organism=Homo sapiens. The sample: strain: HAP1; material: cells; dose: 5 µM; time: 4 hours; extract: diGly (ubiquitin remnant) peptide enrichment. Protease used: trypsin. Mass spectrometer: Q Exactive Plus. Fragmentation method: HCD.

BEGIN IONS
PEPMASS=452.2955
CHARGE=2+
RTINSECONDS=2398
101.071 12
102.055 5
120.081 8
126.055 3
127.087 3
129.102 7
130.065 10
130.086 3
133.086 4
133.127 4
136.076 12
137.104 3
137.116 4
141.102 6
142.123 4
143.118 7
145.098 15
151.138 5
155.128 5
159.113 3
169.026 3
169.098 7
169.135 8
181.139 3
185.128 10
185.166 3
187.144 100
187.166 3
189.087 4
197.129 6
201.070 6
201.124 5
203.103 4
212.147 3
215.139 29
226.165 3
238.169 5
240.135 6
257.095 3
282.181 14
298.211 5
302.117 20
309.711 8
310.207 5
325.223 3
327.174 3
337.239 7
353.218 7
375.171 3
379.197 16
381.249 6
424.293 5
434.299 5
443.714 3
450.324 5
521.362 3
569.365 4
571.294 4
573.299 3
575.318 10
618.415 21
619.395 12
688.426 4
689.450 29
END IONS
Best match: TIAPALVSK(+4.03)
Confidence: 0.99
Backbone bonds with an ion: 7 of 8 | Source protein: Alpha-enolase (ENO1, P06733) | Order not shown by the fragments: T1-I2
Fragment matches:
m/z 133.127: y1-H2O
m/z 141.102: internal AP-CO
m/z 151.138: y1
m/z 169.098: internal AP
m/z 185.128: internal IA
m/z 187.144: a2
m/z 197.129: b2-H2O
m/z 215.139: b2
m/z 238.169: y2
m/z 240.135: internal APA
m/z 282.181: internal IAP
m/z 309.711: y6++
m/z 337.239: y3
m/z 353.218: internal IAPA
m/z 381.249: internal PALV
m/z 450.324: y4
m/z 521.362: y5
m/z 618.415: y6
m/z 689.450: y7